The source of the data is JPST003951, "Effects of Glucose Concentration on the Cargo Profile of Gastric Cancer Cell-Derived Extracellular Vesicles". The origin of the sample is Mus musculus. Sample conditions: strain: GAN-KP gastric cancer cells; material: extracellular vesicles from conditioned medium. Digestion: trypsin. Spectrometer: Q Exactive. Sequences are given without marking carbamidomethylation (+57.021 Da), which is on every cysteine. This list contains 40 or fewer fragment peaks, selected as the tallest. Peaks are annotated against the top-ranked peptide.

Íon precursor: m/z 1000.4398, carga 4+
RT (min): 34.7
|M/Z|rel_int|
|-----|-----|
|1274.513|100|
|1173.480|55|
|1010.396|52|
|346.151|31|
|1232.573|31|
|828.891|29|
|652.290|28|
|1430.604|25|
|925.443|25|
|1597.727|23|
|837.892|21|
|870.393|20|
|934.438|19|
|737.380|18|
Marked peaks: 652.29 = y(5), 1010.40 = y(8), 1274.51 = y(10), 1430.60 = y(12), 346.15 = b(3)-H2O, 828.89 = b(14)-NH3^2
Likeliest peptide: HPEMLLRPENCPAQHTPICGDDGVTYENDCVMSR
Confidence in the match: low